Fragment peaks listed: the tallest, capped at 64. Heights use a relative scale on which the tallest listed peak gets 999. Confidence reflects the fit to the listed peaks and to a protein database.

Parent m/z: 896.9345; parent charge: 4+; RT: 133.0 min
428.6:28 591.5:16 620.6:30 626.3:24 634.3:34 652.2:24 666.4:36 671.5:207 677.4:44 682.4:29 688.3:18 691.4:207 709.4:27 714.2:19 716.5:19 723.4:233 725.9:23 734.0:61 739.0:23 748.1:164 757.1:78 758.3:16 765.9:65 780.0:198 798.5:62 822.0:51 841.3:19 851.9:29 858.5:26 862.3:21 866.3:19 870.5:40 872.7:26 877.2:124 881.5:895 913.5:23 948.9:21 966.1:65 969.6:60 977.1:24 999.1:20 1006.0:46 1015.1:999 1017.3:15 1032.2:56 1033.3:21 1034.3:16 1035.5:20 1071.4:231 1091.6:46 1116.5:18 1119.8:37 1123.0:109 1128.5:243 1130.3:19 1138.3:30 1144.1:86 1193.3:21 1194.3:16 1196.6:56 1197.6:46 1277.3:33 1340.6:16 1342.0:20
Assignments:
| m/z | ion |
|---|---|
| 870.5 | y6 |
| 1071.4 | y15^2 |
| 1128.5 | y16^2 |
| 1196.6 | y17^2 |
| 1123.0 | b18^2 |
Plausible peptides:
#1 [+229.1629]-M[+15.9949]DVVGTGQC[+57.0215]HNIPC[+57.0215]EEGDK[+229.1629]LQLFC[+57.0215]FR - very high, 99%
Modified residues: a TMT 6/10/11-plex tag on the N-terminus, oxidation on M1, carbamidomethylation on C9, carbamidomethylation on C14, a TMT 6/10/11-plex tag on K19 and carbamidomethylation on C24; Elemental formula: C147[13C]8H244N40[15N]2O47S4; Theoretical neutral mass: 3583.7086 Da; Mass error: +0.1 ppm; Backbone bonds with an ion: 5 of 25; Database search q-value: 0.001; From protein: Gamma-interferon-inducible protein 16 (IFI16, Q16666); Position in protein: 343-368; Protein's organism: Homo sapiens

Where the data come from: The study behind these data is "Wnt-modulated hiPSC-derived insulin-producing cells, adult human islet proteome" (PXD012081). The origin of the sample is Homo sapiens. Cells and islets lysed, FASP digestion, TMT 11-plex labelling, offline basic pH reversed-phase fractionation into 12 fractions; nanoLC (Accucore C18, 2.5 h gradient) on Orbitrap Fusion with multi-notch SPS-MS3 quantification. Sample details: run type: fraction series; material: hiPSC-derived pancreatic endocrine cells and adult pancreatic islets (mixed in TMT pool); extract: basic pH reversed-phase peptide fraction. Proteolytic enzyme: trypsin. Recorded with CID fragmentation (instrument: Orbitrap Fusion). Fragment tolerance: 0.5 m/z.